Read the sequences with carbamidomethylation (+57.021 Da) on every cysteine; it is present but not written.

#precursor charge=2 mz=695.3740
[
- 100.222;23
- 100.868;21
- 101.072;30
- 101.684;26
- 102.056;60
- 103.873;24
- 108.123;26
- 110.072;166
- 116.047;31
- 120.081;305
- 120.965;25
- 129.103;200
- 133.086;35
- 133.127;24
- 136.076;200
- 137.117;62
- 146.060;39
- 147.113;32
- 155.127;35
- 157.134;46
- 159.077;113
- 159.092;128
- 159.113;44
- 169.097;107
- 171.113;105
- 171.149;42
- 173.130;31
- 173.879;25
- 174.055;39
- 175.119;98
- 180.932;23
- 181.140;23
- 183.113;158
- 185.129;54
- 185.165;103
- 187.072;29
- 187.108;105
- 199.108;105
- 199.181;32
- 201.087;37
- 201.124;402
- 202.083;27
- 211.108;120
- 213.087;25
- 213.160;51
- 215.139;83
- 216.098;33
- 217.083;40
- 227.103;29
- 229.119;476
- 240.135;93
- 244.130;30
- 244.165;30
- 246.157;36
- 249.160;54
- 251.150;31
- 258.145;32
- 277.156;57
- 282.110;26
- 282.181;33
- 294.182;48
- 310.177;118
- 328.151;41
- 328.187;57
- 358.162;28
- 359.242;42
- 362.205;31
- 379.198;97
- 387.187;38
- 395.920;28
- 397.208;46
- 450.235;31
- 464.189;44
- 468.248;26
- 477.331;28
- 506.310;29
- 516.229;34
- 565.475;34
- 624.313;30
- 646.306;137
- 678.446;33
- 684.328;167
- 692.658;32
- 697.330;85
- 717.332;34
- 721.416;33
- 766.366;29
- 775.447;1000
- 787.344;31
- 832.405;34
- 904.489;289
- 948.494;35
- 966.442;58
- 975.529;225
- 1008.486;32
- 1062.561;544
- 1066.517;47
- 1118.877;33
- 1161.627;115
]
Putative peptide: EVVSAQ(deam)PATFLAR, 99%
Chemical formula: C62H100N16O20 | Explained intensity: 58% | Bond coverage: 9 of 12 | From protein: Progranulin (GRN, P28799) | Residues: 498-510 | Organism: Homo sapiens | Neutral mass: 1388.733 Da
Explained peaks: 775.447 is y(7), 1062.561 is y(10), 229.119 is b(2), 201.124 is a(2), 120.081 is imm(F), 904.489 is y(8), 975.529 is y(9), 211.108 is b(2)-18, 310.177 is b(3)-18, 1161.627 is y(11), 159.077 is SA internal, 169.097 is PA internal, 199.108 is Q(deam)P-28 internal, 187.108 is VS internal, 175.119 is y(1), 240.135 is VSA-18 internal, 102.056 is a(1), 328.187 is b(3), 185.129 is LA internal, 397.208 is b(4)-18, 157.134 is LA-28 internal, 159.113 is VS-28 internal, 359.242 is y(3), 387.187 is VSAQ(deam) internal, 201.087 is AQ(deam) internal, 246.157 is y(2), 258.145 is VSA internal, 766.366 is b(8)-17, 506.310 is y(4), 227.103 is Q(deam)P internal, 468.248 is b(5)-18

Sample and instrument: This one is from Homo sapiens. The sample: strain: SH-SY5Y; material: cells; genotype: tetracycline-inducible TrkA expression, induced; treatment: NGF, unstimulated control (SILAC mix); method: Q Exactive, triple SILAC labelling; extract: TrkA interactome pull-down; silac time points: 0, 5, 10 min. The enzyme used for digestion was trypsin. Ion dissociation was performed by HCD.